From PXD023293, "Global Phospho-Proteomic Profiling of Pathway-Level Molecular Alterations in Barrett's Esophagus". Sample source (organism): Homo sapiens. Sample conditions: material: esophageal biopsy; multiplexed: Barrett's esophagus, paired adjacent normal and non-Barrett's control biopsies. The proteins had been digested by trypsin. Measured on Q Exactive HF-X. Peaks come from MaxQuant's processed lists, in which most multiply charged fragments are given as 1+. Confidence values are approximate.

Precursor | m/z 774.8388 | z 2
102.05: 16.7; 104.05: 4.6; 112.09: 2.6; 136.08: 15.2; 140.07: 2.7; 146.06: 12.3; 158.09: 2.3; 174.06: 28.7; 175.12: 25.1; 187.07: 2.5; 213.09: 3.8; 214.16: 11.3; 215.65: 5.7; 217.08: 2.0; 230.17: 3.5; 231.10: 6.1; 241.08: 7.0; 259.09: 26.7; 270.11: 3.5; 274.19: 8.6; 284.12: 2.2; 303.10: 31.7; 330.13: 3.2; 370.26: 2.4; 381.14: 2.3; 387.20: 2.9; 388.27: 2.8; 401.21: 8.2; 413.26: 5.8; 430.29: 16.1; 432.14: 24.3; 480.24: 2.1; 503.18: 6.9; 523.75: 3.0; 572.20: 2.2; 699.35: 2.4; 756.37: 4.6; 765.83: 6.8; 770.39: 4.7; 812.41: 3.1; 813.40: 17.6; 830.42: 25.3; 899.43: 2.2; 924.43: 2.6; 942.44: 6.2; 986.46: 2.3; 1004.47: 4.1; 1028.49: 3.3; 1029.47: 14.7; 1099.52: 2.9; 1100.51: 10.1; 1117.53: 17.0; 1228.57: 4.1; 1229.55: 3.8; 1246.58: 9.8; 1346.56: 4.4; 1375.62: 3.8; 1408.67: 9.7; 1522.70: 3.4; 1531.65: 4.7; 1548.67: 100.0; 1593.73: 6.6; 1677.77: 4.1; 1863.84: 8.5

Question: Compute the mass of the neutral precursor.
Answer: The calculation (m/z − 1.00728) × 2 returns 1547.663 Da.

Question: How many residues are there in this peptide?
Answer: 14 residues.

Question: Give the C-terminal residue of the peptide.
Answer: R (arginine).

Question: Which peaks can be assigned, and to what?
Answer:
102.05	imm E
104.05	imm M
112.09	imm R-NH3
146.06	a1
158.09	y1-NH3
174.06	b1
175.12	y1
187.07	int. EG
217.08	int. SE
231.10	int. EE-CO
241.08	int. EE-H2O
259.09	int. EE
274.19	y2
303.10	b2
330.13	int. EEA
387.20	y7²⁺
413.26	y3-NH3
430.29	y3
432.14	b3
480.24	y9²⁺
503.18	b4
523.75	y10²⁺
572.20	b5-H2O
699.35	y6-NH3
756.37	y7-NH3
765.83	precursor-H2O²⁺
812.41	y8-H2O
813.40	y8-NH3
830.42	y8
942.44	y9-NH3
1028.49	y10-H2O
1029.47	y10-NH3
1099.52	y11-H2O
1100.51	y11-NH3
1117.53	y11
1228.57	y12-H2O
1229.55	y12-NH3
1246.58	y12
1375.62	y13
1548.67	precursor

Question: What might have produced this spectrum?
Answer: [Acetyl]-MEEASEGGGNDRVR
Reliability: confident, 99%
Other possibilities: -

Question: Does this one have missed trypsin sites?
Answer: 1, namely after R12.

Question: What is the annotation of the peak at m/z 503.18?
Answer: The ion at m/z 503.18 is b4, corresponding to the first 4 residues (MEEA), charge 1+.

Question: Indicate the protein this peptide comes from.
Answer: Vesicle-associated membrane protein 8 (VAMP8, Q9BV40), residues 1 to 14.